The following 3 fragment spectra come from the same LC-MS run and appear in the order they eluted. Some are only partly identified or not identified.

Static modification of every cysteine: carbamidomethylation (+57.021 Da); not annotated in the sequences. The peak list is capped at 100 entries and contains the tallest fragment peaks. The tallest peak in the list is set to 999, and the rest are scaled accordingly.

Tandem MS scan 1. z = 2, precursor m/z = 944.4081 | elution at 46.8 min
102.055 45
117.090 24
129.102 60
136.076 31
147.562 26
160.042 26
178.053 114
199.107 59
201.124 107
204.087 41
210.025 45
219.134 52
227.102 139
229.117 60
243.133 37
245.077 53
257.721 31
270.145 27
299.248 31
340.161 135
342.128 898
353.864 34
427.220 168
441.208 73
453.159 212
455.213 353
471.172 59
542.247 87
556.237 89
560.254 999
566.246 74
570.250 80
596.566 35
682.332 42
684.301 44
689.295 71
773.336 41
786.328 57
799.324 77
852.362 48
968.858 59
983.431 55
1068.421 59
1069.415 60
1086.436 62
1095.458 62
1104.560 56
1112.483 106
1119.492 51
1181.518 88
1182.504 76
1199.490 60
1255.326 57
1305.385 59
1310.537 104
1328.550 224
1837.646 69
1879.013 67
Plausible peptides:
1. SEPNQTENDALEPEDLS - probable
PTMs: none
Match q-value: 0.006
Fragment ions: 219.134: y2+; 560.254: y5+; 689.295: y6+; 556.237: b5+; 786.328: b7+; 1086.436: b10+; 1328.550: b12+; 201.124: y2-H2O+; 542.247: y5-H2O+; 1068.421: b10-H2O+; 1069.415: b10-NH3+; 1181.518: b11-H2O+; 1182.504: b11-NH3+; 1310.537: b12-H2O+; 340.161: int PNQ; 342.128: int PED; 441.208: int PNQT; 455.213: int PEDL; 471.172: int EPED; 570.250: int PNQTE; 102.055: immonium E

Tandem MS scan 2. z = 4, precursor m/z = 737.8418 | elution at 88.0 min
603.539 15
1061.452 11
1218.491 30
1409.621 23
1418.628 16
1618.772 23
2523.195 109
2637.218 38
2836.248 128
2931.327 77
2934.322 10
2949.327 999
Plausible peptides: no confident match

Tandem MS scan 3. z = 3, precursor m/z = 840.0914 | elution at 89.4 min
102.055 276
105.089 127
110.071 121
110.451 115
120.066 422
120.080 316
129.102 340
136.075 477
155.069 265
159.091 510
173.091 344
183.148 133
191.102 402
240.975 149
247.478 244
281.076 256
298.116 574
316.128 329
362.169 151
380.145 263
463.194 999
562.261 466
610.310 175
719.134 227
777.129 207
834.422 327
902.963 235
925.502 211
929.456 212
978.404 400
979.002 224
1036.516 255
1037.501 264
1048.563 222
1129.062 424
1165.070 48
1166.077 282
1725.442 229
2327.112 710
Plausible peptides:
1. (ac)-SWFVDLAGKAEDLLNRVDQGAAT - probable
PTMs: acetylation on the N-terminus
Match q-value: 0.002
Fragment ions: 120.066: y1+; 191.102: y2+; 316.128: b2+; 463.194: b3+; 562.261: b4+; 929.456: b16++; 979.002: b17++; 1036.516: b18++; 1129.062: b20++; 173.091: y2-H2O+; 298.116: b2-H2O+; 102.055: a1+; 834.422: prec-NH3+++; 362.169: int FVD; 120.080: immonium F; 159.091: immonium W

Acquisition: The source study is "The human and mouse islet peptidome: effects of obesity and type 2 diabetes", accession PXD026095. The study covers Homo sapiens and Mus musculus. Which protease was used? None; the peptides were measured undigested. For these measurements the instrument was Q Exactive.